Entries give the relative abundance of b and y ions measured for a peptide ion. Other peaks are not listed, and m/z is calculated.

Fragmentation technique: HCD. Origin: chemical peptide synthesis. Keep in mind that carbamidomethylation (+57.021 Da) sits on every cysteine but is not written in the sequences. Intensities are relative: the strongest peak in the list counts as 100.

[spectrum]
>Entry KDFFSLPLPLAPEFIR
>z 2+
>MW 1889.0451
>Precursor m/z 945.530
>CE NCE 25
661.367:9.1 [y5] 738.382:72.7 [b6]
942.541:27.3 [y8] 948.519:18.2 [b8]
1152.678:100.0 [y10]

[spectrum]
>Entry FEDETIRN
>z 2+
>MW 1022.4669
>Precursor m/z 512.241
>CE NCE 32
277.118:20.0 [b2] 289.162:7.0 [y2]
392.145:7.0 [b3] 402.246:5.0 [y3]
503.294:18.0 [y4] 632.336:18.0 [y5]
747.363:100.0 [y6] 876.406:35.0 [y7]

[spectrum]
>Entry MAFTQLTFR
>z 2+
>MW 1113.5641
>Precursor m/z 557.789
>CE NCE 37
175.119:28.0 [y1] 203.085:59.0 [b2]
322.187:14.0 [y2] 350.153:13.0 [b3]
423.235:31.0 [y3] 451.201:2.0 [b4]
536.319:51.0 [y4] 664.378:63.0 [y5]
765.425:100.0 [y6] 912.494:88.0 [y7]
983.531:57.0 [y8]